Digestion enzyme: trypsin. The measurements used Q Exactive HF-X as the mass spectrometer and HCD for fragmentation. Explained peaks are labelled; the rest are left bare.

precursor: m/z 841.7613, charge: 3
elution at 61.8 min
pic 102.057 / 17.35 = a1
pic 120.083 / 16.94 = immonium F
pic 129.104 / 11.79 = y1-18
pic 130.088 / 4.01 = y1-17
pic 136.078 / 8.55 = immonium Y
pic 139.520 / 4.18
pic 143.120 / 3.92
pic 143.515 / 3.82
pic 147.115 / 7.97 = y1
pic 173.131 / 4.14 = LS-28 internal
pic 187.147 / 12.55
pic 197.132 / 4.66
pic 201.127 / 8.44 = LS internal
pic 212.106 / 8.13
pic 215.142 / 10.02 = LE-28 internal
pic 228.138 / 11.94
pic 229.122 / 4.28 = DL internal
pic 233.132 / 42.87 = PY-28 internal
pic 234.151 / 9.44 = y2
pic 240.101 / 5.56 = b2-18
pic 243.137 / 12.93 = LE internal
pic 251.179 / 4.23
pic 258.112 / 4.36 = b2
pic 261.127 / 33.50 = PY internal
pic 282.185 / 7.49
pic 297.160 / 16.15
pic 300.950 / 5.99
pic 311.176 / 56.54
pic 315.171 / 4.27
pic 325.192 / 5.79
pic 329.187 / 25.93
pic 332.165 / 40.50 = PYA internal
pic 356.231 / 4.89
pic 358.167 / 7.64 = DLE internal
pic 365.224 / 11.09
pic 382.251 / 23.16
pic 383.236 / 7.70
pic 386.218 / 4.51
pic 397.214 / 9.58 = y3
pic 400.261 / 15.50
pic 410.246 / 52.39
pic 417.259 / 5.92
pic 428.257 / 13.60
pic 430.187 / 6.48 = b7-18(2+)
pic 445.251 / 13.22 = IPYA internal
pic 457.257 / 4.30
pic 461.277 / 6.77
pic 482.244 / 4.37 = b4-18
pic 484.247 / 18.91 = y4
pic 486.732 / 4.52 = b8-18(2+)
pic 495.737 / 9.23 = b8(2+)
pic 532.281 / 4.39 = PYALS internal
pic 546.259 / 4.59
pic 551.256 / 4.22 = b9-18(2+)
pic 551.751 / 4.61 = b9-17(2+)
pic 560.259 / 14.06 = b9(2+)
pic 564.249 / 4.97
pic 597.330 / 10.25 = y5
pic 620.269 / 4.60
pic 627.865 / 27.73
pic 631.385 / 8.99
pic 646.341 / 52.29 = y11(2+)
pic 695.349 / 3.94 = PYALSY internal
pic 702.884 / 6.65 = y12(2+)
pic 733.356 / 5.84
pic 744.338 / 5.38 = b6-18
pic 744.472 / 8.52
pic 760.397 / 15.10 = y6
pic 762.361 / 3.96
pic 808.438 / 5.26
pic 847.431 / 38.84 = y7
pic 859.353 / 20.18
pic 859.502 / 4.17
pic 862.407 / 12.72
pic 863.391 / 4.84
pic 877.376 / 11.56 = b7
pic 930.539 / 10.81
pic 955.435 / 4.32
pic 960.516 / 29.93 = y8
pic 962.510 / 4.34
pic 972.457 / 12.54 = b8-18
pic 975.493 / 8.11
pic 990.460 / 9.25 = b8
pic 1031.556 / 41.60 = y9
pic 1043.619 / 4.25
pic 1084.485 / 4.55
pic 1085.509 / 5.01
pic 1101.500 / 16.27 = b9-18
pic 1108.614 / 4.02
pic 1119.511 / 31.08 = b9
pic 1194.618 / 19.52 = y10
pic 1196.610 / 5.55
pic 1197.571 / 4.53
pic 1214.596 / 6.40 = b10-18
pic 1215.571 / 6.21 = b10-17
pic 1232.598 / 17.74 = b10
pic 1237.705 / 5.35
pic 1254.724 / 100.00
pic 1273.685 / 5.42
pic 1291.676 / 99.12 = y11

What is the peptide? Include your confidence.
- EQKNDFDLEIPYALSYLSYSK | 99%
Further peaks fit a co-eluting peptide: GGLTVPNLADLGLSNIK (2+), giving b3 228.138, b4 329.187, b5 428.257, y4 461.277, y6 631.385, y7 744.472, y8 859.502, y9 930.539, y10 1043.619, b12 1108.614, y12 1254.724